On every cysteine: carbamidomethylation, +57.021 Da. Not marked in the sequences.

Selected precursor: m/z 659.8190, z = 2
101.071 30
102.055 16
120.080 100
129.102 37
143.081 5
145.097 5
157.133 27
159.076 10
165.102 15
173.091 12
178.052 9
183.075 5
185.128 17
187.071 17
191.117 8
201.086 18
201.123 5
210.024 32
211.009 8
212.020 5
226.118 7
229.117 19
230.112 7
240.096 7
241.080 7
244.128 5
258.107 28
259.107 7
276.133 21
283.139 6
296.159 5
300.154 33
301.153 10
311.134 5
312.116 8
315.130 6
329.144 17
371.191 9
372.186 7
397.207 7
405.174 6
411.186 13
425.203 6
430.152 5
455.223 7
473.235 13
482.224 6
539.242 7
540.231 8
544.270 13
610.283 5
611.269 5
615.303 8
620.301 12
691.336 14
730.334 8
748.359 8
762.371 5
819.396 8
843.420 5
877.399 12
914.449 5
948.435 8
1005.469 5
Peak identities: 101.071 [a1]; 102.055 [imm E]; 229.117 [y2-NH3]; 230.112 [a2]; 240.096 [b2-H2O]; 241.080 [b2-NH3]; 258.107 [b2]; 301.153 [a3]; 311.134 [b3-H2O]; 312.116 [b3-NH3]; 329.144 [b3]; 425.203 [b4-NH3]; 748.359 [y6]; 877.399 [y7]
Proposed sequence: QEALELM[Oxidation]NQNL
Reliability: low
Competing matches: none found
Measured neutral mass: 1317.623 Da

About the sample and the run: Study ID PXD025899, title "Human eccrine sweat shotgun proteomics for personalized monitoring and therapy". Sample origin: Homo sapiens. Experimental condition: run type: pooled QC. Protein digestion was performed with trypsin. Instrument and fragmentation method: Q Exactive Plus, HCD.